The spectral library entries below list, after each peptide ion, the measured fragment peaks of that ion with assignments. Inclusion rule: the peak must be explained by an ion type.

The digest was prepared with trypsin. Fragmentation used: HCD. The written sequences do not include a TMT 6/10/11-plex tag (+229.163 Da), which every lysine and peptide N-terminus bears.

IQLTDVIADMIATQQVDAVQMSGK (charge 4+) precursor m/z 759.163
101.071,0.11 immonium Q
104.053,0.25 immonium M
228.133,0.07 internal QV
230.114,0.07 internal TQ
230.169,0.06 intact tag
257.122,0.07 internal QQ
260.667,0.09 y(3)(2+)
286.138,0.07 internal VDA
300.154,0.21 internal IAD
326.187,0.06 y(4)(2+)
343.160,0.05 internal QVD
358.171,0.09 internal TQQ
376.274,0.14 y(1)
381.213,0.17 y(5)-H2O(2+)
390.216,0.08 y(5)(2+)
414.198,0.07 internal QVDA
429.208,0.07 internal ATQQ
431.194,0.05 internal IADM
433.297,0.70 y(2)
439.753,0.05 y(6)(2+)
471.311,0.06 b(2)
520.329,1.00 y(3)
584.393,0.08 b(3)
646.345,0.05 y(10)(2+)
651.369,0.76 y(4)
685.443,0.07 b(4)
761.409,0.09 y(5)-H2O
762.402,0.14 y(5)-NH3
779.425,0.60 y(5)
800.470,0.54 b(5)
878.497,0.17 y(6)
899.538,0.89 b(6)
949.532,0.08 y(7)
1012.626,0.19 b(7)
1064.562,0.22 y(8)
1083.662,0.09 b(8)
1163.629,0.11 y(9)
1198.689,0.45 b(9)
1329.728,0.19 b(10)
1442.816,0.08 b(11)
1513.838,0.06 b(12)
Confidence in the match: good, 90%

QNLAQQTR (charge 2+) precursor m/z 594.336
101.071,0.21 immonium Q
112.087,0.06 immonium R-NH3
158.091,0.19 y(1)-NH3
175.118,0.43 y(1)
230.169,1.00 intact tag
259.139,0.09 y(2)-NH3
276.164,0.07 y(2)
299.169,0.06 internal NLA
330.233,0.20 a(1)
358.227,0.28 b(1)
387.197,0.06 y(3)-NH3
444.276,0.04 a(2)
472.270,0.45 b(2)
532.278,0.04 y(4)
557.358,0.14 a(3)
585.353,0.30 b(3)
585.824,0.16 p-NH3(2+)
603.323,0.09 y(5)
628.391,0.05 a(4)
656.391,0.33 b(4)
716.399,0.09 y(6)
756.452,0.04 a(5)
784.449,0.20 b(5)
813.423,0.06 y(7)-NH3
830.449,0.12 y(7)
912.501,0.05 b(6)
Confidence in the match: good, 90%